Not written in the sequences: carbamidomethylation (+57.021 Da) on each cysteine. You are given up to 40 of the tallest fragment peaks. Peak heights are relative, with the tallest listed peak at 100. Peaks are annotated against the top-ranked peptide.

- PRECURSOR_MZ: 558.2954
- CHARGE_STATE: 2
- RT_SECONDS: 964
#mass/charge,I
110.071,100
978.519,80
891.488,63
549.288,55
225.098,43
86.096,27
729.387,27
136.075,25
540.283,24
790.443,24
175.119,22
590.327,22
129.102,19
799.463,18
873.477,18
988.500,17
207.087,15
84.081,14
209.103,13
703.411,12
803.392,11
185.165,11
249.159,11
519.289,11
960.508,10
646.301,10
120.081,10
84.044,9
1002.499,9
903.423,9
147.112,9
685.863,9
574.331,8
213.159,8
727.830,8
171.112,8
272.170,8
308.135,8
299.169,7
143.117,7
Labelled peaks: 86.096 = immonium L/I | 110.071 = immonium H | 143.117 = internal-AV-CO | 171.112 = internal-AV | 175.119 = y1 | 207.087 = b2-H2O | 225.098 = b2 | 308.135 = b3-H2O | 519.289 = y5 | 549.288 = precursor-H2O^2 | 590.327 = y6 | 703.411 = y7 | 790.443 = y8 | 873.477 = y9-H2O | 891.488 = y9 | 960.508 = y10-H2O | 978.519 = y10
Call: HSTSIASAVSR (99%)
Theoretical neutral mass: 1114.5731 Da
Mass error: +2.8 ppm
Intensity explained: 64%
Species: Toxoplasma gondii
Precursor neutral mass: 1114.576 Da

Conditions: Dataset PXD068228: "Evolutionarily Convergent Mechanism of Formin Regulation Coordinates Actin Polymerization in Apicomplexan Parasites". Sample origin: Toxoplasma gondii ME49. Recorded for this sample: strain: ME49; extract: in-gel tryptic digest. Peptides were produced with trypsin as the protease. Data acquired on Orbitrap Eclipse.